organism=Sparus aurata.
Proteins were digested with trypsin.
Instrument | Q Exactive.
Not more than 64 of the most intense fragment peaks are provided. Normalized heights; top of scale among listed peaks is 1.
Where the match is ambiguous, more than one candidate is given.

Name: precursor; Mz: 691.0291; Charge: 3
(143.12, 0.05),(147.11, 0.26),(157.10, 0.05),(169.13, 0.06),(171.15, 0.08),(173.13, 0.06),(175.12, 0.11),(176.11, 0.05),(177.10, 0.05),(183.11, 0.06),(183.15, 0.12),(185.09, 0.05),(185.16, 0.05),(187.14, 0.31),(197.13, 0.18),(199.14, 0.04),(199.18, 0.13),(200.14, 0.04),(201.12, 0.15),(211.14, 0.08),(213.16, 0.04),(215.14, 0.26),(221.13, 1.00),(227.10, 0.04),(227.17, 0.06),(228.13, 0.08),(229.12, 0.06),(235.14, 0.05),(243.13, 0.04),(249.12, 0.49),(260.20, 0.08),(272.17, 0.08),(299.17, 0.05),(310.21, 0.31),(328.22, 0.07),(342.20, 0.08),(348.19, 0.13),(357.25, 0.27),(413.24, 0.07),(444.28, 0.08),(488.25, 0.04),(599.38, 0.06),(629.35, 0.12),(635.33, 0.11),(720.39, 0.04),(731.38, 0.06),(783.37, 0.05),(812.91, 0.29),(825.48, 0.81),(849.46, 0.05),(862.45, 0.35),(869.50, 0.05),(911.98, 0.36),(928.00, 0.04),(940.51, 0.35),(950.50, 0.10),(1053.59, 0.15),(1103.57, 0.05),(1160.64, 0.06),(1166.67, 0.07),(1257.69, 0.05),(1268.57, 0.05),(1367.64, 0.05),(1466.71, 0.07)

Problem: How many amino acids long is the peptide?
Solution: Residues: 17.

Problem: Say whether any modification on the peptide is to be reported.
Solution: No reportable modification.

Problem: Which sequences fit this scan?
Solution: TFVVYEVLREDEFSPLK (near certain, 99%)

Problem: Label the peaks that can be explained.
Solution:
147.11	y1
221.13	a2
249.12	b2
260.20	y2
342.20	int(EVL)
348.19	b3
357.25	y3
444.28	y4
720.39	y6
731.38	y12^2+
812.91	y13^2+
862.45	y14^2+
911.98	y15^2+